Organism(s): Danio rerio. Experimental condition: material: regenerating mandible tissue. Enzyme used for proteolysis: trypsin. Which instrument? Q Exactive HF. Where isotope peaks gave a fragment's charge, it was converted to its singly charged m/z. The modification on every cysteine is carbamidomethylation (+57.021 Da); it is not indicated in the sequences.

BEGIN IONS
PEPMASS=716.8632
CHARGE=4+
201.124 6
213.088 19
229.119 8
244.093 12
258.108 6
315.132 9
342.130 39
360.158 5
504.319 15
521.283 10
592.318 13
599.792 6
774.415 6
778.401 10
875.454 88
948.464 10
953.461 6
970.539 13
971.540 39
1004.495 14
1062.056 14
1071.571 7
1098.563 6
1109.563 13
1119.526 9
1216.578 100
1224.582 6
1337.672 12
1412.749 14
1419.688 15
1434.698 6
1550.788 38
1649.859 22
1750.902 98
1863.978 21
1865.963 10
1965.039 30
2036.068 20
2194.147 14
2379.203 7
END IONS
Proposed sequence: AVNEAGEASATITVNVLDRPGHCQNLK
Chance of being right: 90%
Mods: only the fixed ones; Formula: C119H198N38O42S; Share of listed intensity explained: 39%; Bonds covered: 12 of 26; Protein's organism: Danio rerio; Observed mass: 2863.424 Da
Ion assignments: 953.461: y8, 1109.563: y9, 1224.582: y10, 1337.672: y11, 1550.788: y13, 1649.859: y14, 1750.902: y15, 1863.978: y16, 1965.039: y17, 2036.068: y18, 1062.056: y19++, 2194.147: y20, 258.108: int EAG, 315.132: int NEA